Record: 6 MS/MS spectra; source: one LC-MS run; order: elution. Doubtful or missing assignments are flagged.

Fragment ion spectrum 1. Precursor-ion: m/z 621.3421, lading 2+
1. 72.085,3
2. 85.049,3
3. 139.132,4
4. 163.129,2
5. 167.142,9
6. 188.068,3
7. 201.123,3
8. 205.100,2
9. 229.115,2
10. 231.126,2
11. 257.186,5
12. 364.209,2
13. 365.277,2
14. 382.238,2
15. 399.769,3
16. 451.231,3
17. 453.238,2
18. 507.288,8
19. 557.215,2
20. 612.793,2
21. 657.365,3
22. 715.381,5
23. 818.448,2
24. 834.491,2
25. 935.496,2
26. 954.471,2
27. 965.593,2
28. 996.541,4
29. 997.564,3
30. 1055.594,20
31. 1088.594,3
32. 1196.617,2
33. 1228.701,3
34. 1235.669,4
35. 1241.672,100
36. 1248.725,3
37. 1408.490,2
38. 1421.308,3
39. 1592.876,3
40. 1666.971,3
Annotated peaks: no assignments
Assignment: no reliable match
Observed mass: 1240.670 Da

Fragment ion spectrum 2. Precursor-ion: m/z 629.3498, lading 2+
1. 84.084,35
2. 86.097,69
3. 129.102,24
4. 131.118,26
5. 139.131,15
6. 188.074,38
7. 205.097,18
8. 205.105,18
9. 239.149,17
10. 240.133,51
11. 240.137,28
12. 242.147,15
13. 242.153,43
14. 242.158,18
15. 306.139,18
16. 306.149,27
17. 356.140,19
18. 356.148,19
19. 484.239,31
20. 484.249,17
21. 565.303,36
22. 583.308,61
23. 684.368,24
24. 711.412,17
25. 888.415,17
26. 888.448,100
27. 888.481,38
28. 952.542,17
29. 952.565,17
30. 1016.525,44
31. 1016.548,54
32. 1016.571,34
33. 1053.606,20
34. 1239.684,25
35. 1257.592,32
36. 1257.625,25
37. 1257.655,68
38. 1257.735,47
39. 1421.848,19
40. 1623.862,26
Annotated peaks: 86.097 [Imm-L/I], 205.097 [y1], 242.147 [b2], 306.149 [y2], 356.148 [internal-PEE], 484.239 [internal-KPEE], 583.308 [internal-PEEKV], 888.448 [y7], 952.542 [b8], 1016.548 [y8], 1053.606 [b9]
Assignment: IQKPEEKVTW 80%; anything else 20%
Observed mass: 1256.685 Da

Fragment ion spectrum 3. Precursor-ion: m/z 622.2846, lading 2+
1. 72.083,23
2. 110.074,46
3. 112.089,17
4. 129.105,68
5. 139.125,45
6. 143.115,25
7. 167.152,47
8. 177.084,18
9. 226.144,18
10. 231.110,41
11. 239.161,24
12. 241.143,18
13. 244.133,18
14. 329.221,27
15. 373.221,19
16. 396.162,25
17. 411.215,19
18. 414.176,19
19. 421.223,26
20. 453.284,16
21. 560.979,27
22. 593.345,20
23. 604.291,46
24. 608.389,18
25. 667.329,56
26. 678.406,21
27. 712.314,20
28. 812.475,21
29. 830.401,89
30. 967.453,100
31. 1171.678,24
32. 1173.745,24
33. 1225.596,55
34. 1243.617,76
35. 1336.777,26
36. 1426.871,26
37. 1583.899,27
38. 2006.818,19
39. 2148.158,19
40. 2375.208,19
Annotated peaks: 110.074 [Imm-H], 396.162 [b3-H2O], 414.176 [b3], 667.329 [y5], 830.401 [y6], 967.453 [y7]
Assignment: EFHYTRPMY 75%; anything else 25%
Observed mass: 1242.555 Da

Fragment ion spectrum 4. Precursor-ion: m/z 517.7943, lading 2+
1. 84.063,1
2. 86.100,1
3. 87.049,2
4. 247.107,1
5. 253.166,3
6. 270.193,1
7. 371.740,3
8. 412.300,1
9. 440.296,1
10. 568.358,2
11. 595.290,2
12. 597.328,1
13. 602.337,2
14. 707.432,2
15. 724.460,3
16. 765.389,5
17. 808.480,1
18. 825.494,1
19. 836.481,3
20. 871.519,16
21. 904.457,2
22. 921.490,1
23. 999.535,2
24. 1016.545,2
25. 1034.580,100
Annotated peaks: 253.166 [b2-NH3], 270.193 [b2], 440.296 [b4], 568.358 [b5], 595.290 [y4], 707.432 [b6-NH3], 724.460 [b6], 765.389 [y6], 836.481 [b7-NH3], 904.457 [y7-NH3], 921.490 [y7], 1034.580 [parent]
Assignment: LRGLQREY 90%
Chemical formula: C45H75N15O13; Observed mass: 1033.574 Da

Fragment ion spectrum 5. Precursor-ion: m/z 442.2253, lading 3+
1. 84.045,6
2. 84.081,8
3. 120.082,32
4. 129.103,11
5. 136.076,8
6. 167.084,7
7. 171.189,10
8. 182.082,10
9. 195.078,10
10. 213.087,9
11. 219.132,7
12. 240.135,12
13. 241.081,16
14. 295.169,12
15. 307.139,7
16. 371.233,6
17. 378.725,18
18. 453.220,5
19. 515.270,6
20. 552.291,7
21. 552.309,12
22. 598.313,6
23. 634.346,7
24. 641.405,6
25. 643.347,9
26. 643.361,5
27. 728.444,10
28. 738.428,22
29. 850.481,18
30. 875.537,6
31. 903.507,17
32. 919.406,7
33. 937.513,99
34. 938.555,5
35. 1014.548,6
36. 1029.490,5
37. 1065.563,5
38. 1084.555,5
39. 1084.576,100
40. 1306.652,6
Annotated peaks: 84.045 [Imm-E-H2O], 84.081 [Imm-K-NH3], 136.076 [Imm-Y], 182.082 [y1], 515.270 [b9(2+)], 552.309 [y4]
Assignment: MELQEAAKKNY 40%; anything else 60%
Observed mass: 1323.654 Da

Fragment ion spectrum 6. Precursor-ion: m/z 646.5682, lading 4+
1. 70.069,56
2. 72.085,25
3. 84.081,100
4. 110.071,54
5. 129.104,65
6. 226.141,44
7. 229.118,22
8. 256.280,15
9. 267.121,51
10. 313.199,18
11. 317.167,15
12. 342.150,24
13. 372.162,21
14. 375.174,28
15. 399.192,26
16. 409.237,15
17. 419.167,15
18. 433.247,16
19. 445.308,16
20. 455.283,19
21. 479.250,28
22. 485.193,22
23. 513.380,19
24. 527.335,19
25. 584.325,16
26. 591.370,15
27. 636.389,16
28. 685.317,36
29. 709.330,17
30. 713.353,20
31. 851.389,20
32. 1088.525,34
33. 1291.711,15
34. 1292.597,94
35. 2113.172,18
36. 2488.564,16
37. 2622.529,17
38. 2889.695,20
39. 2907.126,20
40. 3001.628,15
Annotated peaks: no assignments
Assignment: unknown
Observed mass: 2582.244 Da

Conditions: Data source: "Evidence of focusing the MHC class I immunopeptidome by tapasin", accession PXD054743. Sample origin: Homo sapiens. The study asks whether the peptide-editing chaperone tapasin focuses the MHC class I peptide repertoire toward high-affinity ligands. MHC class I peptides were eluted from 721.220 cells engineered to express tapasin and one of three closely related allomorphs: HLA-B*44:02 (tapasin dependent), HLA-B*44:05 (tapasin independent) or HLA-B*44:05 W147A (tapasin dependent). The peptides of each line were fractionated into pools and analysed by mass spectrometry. Non-denaturing cell lysis, MHC class I immunoaffinity purification with pan-HLA class I antibody W6/32, acid elution of peptides, fractionation into 9 peptide pools per line; DDA on a SCIEX TripleTOF 5600+. Enzyme: none (no digestion step). MS/MS acquired on TripleTOF 5600.